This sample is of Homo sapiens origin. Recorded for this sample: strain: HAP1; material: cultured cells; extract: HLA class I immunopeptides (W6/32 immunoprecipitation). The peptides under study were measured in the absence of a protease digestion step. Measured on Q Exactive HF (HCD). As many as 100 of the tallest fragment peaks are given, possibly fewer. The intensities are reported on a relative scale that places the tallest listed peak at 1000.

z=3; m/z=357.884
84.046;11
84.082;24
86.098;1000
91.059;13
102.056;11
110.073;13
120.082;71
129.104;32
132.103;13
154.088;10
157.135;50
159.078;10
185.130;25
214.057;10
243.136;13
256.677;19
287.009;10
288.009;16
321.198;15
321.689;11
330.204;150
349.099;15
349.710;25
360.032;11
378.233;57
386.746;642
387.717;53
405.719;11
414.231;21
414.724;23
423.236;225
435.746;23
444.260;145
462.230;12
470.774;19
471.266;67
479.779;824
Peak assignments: {"132.103": "y1 +L", "386.746": "y6++", "444.260": "y7++ +D", "479.779": "y8++ +A", "185.130": "b2 +IA", "470.774": "b8++", "243.136": "y2-H2O", "378.233": "y6-NH3++", "435.746": "y7-NH3++", "471.266": "y8-NH3++", "157.135": "a2", "84.046": "immonium E-H2O", "84.082": "immonium K-NH3", "86.098": "immonium L/I", "102.056": "immonium E"}
Rank 1: IADARRKEL
Certainty: 0.98
Monoisotopic mass: 1070.6196 Da; Cleavages seen: 4 of 8; Neutral mass: 1070.630 Da; Order not fixed by the main ion series: A4-E8